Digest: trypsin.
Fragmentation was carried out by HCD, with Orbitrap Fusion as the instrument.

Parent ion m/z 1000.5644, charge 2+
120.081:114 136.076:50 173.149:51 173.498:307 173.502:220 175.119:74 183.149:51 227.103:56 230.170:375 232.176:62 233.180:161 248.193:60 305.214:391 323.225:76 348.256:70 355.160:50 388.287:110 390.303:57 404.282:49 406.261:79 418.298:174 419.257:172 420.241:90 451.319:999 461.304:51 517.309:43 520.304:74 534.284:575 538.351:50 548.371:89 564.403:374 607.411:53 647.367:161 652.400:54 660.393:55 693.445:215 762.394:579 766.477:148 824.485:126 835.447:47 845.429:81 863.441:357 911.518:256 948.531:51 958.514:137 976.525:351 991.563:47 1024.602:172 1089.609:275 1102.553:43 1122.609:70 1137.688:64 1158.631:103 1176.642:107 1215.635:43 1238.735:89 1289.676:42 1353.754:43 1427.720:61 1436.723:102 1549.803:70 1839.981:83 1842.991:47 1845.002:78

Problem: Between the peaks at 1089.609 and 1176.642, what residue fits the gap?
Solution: The residue mass of serine (S) is 87.032, which matches the gap of 87.033.

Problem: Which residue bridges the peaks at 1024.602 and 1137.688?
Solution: The gap amounts to 113.086; the matching residue is leucine or isoleucine (L/I) at residue mass 113.084.

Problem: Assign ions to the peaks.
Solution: [(451.319, "y1"), (564.403, "y2"), (693.445, "y3"), (824.485, "y4"), (911.518, "y5"), (1024.602, "y6"), (1137.688, "y7"), (1238.735, "y8"), (1353.754, "y9"), (419.257, "b1"), (534.284, "b2"), (647.367, "b3"), (762.394, "b4"), (863.441, "b5"), (976.525, "b6"), (1089.609, "b7"), (1176.642, "b8"), (1436.723, "b10"), (1549.803, "b11"), (845.429, "b5-H2O"), (958.514, "b6-H2O"), (1158.631, "b8-H2O"), (1289.676, "b9-H2O"), (835.447, "a5"), (948.531, "a6"), (991.563, "precursor-H2O++"), (305.214, "intact tag")]

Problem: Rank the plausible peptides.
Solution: [+304.2071]-NDLDTLLSMEIK[+304.2071] (high, 99%)

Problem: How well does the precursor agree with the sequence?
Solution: The error is -0.7 ppm relative to the theoretical m/z of 1000.5651.

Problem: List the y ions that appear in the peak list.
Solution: y1, y2, y3, y4, y5, y6, y7, y8 and y9.